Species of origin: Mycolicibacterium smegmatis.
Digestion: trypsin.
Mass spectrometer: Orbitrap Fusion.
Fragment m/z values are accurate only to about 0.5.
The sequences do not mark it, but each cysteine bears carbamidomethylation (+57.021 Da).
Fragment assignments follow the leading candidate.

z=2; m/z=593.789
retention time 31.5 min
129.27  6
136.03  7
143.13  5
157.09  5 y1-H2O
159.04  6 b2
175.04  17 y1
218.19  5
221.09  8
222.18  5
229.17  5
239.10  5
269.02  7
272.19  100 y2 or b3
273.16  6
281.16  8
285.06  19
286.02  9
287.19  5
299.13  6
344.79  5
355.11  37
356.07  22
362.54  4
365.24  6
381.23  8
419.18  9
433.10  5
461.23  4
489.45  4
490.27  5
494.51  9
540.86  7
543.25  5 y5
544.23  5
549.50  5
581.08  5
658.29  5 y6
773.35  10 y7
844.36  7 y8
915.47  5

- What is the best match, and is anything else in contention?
  TGLAADDGVDPR (confidence 99%)

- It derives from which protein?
  Tagatose-1,6-bisphosphate aldolase GatY (MSMEG_1375, A0QS73), residues 246 to 257.